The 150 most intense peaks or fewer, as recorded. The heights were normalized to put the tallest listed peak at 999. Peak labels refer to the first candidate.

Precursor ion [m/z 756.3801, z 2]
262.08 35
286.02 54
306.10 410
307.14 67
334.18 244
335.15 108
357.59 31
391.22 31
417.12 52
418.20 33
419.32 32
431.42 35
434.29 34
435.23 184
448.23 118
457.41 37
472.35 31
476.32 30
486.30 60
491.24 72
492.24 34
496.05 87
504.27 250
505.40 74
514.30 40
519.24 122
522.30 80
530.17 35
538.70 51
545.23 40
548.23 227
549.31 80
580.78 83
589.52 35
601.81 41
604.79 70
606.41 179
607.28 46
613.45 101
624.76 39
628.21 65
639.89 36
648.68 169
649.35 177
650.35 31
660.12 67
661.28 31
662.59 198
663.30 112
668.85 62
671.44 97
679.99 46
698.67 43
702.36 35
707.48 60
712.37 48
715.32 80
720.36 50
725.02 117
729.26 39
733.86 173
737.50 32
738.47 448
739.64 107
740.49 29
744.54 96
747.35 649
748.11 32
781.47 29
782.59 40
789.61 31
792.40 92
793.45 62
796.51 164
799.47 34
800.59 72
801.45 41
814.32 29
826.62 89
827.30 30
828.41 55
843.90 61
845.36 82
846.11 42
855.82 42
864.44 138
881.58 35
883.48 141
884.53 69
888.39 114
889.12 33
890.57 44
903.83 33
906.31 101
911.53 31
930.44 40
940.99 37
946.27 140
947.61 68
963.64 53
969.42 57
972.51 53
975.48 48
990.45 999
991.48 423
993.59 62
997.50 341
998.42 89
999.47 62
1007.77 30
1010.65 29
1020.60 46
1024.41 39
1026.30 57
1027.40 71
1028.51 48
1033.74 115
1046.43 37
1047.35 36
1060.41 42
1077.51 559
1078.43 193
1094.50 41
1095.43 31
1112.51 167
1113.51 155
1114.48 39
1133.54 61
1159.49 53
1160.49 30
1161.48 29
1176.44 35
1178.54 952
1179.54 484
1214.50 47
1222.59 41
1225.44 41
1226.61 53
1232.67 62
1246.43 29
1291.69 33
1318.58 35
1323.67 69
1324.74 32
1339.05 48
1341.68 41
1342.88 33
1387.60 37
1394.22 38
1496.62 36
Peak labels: y2 at 262.08; a2 at 306.10; b2 at 334.18; b3-H2O at 417.12; b3 at 435.23; y4 at 448.23; y9^2 at 496.05; b4-H2O at 504.27; b4-H2O isotope at 505.40; y5 at 519.24; b4 at 522.30; y11-H2O^2 at 580.78; y6 at 606.41; y6 isotope at 607.28; y12^2 at 671.44; b6-H2O at 702.36; b6 at 720.36; precursor-H2O^2 at 747.35; y7 at 792.40; b7-H2O at 888.39; b7 at 906.31; y9-H2O at 972.51; b8-H2O at 975.48; y9 at 990.45; y9 isotope at 991.48; y10 at 1077.51; y10 isotope at 1078.43; b10-H2O at 1133.54; y11 at 1178.54; y11 isotope at 1179.54; b11-H2O at 1232.67; y12-H2O at 1323.67; y12-H2O isotope at 1324.74; y12 at 1341.68
Ranked matches:
  [+57.0215]-LYTSPTWSASVSR (confidence 75%)
  something unlisted (confidence 25%)
Neutral mass: 1510.746 Da

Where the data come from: The sample derives from Canis lupus familiaris. Conditions of this sample: strain: MDCK; material: extracellular vesicles from conditioned medium; medium: MEM with 5% exosome-depleted FBS; extract: ultracentrifugation pellet, tryptic digest. Proteolysis was carried out with trypsin. Acquisition was done on LTQ Orbitrap Elite. The fragment scans are low resolution (about ±0.5 m/z).